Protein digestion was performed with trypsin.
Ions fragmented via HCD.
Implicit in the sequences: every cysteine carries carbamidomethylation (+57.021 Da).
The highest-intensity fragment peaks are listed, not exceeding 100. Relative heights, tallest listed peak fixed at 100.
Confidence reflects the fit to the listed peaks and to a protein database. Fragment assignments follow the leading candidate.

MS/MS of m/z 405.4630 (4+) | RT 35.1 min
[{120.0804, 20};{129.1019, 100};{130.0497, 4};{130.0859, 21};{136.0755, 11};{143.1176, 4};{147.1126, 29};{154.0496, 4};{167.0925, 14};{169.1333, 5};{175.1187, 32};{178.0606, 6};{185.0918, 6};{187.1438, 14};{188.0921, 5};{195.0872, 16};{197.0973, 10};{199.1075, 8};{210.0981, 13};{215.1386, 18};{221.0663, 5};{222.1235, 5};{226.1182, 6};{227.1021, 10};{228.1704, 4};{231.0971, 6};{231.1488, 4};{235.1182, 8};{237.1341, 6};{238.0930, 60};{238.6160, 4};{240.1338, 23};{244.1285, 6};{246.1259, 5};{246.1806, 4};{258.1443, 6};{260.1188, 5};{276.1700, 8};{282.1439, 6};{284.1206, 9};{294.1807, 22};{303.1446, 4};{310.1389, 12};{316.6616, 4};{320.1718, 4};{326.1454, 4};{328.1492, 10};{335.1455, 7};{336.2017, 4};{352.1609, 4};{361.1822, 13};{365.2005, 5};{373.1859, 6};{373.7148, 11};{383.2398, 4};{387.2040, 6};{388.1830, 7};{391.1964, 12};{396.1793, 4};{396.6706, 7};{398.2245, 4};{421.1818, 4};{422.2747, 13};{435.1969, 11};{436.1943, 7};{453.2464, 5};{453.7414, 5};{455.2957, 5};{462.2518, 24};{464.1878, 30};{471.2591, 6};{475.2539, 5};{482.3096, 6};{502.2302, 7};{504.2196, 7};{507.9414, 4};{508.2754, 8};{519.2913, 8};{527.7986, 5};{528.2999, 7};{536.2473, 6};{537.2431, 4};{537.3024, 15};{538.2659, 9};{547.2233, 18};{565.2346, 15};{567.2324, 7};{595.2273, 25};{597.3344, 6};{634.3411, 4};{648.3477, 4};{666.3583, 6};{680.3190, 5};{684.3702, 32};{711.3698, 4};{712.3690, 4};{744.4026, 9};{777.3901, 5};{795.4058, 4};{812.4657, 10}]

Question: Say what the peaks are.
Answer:
y1+	147.11
y2+	294.18
y3+	422.27
y4+	537.30
y5+	684.37
y6+	812.47
y7++	471.26
y8++	527.80
b2+	238.09
b3+	335.15
b4+	464.19
b5+	565.23
y1-H2O+	129.10
y1-NH3+	130.09
y2-H2O+	276.17
y4-H2O+	519.29
y5-H2O+	666.36
y6-NH3++	398.22
y7-H2O++	462.25
b5-H2O+	547.22
a2+	210.10
a4+	436.19
a5+	537.24
PET-H2O internal	310.14
PET internal	328.15
KFD internal	391.20
FDKF internal	538.27
F immonium	120.08

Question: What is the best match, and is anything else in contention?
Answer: [Carbamyl]-GHPETLEKFDKFK (confident, 99%)

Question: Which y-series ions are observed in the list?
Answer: y1, y2, y3, y4, y5, y6, y7 and y8.

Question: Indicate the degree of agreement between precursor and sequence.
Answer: The expected m/z is 405.4611, making the error +4.8 ppm.

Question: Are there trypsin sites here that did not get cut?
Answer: Count: 2. Location: after K8 and K11.